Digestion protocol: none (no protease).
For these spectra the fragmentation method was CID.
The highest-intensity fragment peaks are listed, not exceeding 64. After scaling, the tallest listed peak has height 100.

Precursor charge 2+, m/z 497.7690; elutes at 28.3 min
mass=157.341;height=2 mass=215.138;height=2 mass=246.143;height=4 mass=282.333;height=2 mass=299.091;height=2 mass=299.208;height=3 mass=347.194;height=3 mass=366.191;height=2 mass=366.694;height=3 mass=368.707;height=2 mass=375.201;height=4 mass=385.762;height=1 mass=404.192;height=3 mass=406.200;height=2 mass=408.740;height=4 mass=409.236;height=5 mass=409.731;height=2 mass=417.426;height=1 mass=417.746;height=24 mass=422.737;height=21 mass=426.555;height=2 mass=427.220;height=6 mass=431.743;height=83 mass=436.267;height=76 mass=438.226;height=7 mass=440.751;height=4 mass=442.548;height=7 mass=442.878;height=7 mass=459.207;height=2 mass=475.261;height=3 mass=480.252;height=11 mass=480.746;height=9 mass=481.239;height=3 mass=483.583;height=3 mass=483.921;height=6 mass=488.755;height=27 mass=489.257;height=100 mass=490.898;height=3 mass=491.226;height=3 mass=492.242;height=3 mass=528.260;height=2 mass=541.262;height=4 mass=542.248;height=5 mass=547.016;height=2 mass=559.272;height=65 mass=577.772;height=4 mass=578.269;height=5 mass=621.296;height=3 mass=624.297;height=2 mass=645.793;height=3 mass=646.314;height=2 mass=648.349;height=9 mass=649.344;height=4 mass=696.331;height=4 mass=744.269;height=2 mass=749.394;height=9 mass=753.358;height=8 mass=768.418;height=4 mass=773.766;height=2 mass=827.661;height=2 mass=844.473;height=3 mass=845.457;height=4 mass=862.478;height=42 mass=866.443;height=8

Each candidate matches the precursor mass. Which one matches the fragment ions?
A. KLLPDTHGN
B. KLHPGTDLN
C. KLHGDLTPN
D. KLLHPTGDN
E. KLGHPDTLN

E, i.e. KLGHPDTLN.

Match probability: 99%
Ions assigned: int(TL) 215.138; y2 246.143; b3 299.208; y3 347.194; b7-H2O 2+ 366.191; b7 2+ 375.201; b8-H2O 2+ 422.737; int(PDTL) 427.220; b8 2+ 431.743; b4 436.267; precursor-NH3 2+ 489.257; y5-H2O 541.262; y5-NH3 542.248; y5 559.272; b6 648.349; y6 696.331; b7 749.394; y7 753.358; b8-H2O 844.473; b8-NH3 845.457; b8 862.478; y8 866.443